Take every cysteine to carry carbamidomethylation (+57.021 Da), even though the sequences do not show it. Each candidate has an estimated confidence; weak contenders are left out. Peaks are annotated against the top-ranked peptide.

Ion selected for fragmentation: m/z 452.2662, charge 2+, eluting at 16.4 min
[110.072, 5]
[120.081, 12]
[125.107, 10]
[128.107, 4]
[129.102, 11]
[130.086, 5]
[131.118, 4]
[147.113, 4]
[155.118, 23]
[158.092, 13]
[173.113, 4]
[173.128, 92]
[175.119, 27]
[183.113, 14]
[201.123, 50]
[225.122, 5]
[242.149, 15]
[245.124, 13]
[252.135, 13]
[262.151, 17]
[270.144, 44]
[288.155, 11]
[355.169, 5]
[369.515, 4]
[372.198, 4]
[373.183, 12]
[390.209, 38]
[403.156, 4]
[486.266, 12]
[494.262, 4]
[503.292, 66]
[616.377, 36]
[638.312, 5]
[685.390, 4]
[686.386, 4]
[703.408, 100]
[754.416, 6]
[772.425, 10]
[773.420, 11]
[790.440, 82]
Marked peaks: 175.119 = y1 +R; 262.151 = y2 +S; 390.209 = y3 +Q; 503.292 = y4 +L; 616.377 = y5 +L; 703.408 = y6 +S; 790.440 = y7 +S; 201.123 = b2 +LS; 288.155 = b3 +S; 158.092 = y1-NH3; 245.124 = y2-NH3; 372.198 = y3-H2O; 373.183 = y3-NH3; 486.266 = y4-NH3; 686.386 = y6-NH3; 772.425 = y7-H2O; 773.420 = y7-NH3; 183.113 = b2-H2O; 270.144 = b3-H2O; 173.128 = a2; 242.149 = int LQ
Plausible peptides: {"LSSLLQSR": "99%"}
Precursor error: -0.8 ppm
Explained intensity: 84%
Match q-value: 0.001
From protein: NACHT, LRR and PYD domains-containing protein 3 (Nlrp3, Q8R4B8)
Protein's organism: Mus musculus
Precursor neutral mass: 902.518 Da
Cleavage: one end was not made by the enzyme
Residues whose order the peaks leave open: none

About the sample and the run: The sample analysed here came from Mus musculus. Digestion enzyme: trypsin. The measurements used Q Exactive HF as the mass spectrometer and HCD for fragmentation.